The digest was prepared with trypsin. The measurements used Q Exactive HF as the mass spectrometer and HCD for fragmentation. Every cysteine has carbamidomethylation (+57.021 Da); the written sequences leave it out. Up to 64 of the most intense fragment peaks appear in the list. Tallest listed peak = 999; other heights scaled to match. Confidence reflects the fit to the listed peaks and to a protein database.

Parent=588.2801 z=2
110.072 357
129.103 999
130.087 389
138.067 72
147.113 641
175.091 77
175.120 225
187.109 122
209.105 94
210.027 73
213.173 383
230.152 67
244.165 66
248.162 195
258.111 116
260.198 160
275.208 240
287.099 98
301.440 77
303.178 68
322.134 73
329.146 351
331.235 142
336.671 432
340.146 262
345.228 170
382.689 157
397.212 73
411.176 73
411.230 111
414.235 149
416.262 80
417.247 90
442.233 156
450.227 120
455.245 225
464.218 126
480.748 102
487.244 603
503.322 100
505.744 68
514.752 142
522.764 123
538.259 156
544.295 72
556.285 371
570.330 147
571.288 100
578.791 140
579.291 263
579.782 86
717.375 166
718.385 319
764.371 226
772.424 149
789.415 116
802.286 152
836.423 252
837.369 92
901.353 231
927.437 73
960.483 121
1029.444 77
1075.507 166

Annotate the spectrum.
  147.113 y1 +K
  275.208 y2 +K
  503.322 y4 +EV
  836.423 y7 +AM(ox)D
  487.244 y8++ +H
  522.764 y9++ +A
  340.146 b3 +MAH
  411.176 b4 +A
  802.286 b7 +M(ox)DE
  901.353 b8 +V
  1029.444 b9 +K
  129.103 y1-H2O
  130.087 y1-NH3
  772.424 y7-CH4SO
  455.245 y8-CH4SO++
  322.134 b3-H2O
  175.091 a2
  556.285 precursor-CH4SO++
  110.072 immonium H

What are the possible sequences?
MAHAM(ox)DEVKK
Certainty: 99%

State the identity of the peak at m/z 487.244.
The signal at m/z 487.244 is annotated y8++: the last 8 residues (HAMDEVKK), charge 2+.

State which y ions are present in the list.
y1, y2, y4, y7, y8 and y9.

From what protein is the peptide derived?
KH domain-containing, RNA-binding, signal transduction-associated protein 1 (khdrbs1a, Q6NW56), residues 157 to 166.

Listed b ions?
b3, b4, b7, b8 and b9.